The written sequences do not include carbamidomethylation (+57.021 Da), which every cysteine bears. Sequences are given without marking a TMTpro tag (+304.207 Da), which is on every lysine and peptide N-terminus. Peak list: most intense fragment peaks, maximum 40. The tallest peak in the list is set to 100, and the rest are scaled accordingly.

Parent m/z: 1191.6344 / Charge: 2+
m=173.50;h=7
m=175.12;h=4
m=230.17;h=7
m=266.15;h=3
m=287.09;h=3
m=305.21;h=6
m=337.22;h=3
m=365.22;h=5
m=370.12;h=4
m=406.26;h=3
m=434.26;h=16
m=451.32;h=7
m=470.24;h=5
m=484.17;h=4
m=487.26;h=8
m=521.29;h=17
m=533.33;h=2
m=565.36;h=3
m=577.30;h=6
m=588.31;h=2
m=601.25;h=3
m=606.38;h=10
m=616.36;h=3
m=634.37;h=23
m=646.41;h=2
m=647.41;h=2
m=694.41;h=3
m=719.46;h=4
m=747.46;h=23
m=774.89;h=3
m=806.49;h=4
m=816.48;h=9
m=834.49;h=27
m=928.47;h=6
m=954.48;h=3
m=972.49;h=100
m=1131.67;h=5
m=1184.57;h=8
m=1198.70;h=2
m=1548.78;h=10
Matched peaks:
175.12  y1
487.26  y5
588.31  y6
972.49  y10
1184.57  y12
1548.78  y16
774.89  y16^2
434.26  b1
521.29  b2
634.37  b3
747.46  b4
834.49  b5
1198.70  b9
470.24  y5-17
954.48  y10-18
616.36  b3-18
816.48  b5-18
406.26  a1
606.38  a3
719.46  a4
806.49  a5
266.15  PPA internal
365.22  PPAV internal
577.30  PPAVPD internal
305.21  cleaved tag
Candidate: ESLLSPPAVPDPGVMTPGSAR
Confidence: 99%
Modifications: only the fixed ones; Chemical formula: C98[13C]7H173N25[15N]2O33S; Theoretical neutral mass: 2381.2585 Da; Mass error: -1.8 ppm; Observed mass: 2381.254 Da; Order taken from the database: P6-V9, P10-D11, P12-M15, P17-A20

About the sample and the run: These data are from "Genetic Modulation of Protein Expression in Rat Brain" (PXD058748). The sample analysed here came from Rattus norvegicus. Recorded for this sample: material: whole brain. Protein digestion was performed with trypsin. How were the spectra acquired? On Orbitrap Fusion, using HCD.